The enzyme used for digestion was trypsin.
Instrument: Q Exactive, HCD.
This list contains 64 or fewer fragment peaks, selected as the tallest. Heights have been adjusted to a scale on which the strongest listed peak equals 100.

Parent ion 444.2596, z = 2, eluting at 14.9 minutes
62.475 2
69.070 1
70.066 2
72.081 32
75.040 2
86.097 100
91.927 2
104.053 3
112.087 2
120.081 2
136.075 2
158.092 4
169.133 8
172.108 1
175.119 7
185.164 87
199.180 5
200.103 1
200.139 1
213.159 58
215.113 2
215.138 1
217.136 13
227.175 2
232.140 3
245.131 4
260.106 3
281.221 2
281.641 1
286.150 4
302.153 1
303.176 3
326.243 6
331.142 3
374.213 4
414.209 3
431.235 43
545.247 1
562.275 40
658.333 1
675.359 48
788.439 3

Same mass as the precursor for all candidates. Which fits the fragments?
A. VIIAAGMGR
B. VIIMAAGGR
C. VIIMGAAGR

Option C. Matched b and y fragment ions: 8 for A, 9 for B and 11 for C.

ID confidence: very strong, 99%
Assigned peaks: 72.081: V immonium; 86.097: L/I immonium; 104.053: M immonium; 112.087: R-NH3 immonium; 158.092: y1-NH3; 175.119: y1; 185.164: a2; 199.180: internal II-CO; 200.103: internal GAA; 213.159: b2; 215.113: y2-NH3; 217.136: internal IM-CO; 227.175: internal II; 232.140: y2; 245.131: internal IM; 260.106: internal MGA; 281.641: y6²⁺; 286.150: y3-NH3; 302.153: internal IMG; 303.176: y3; 326.243: b3; 331.142: internal MGAA; 374.213: y4; 414.209: y5-NH3; 431.235: y5; 545.247: y6-NH3; 562.275: y6; 658.333: y7-NH3; 675.359: y7; 788.439: y8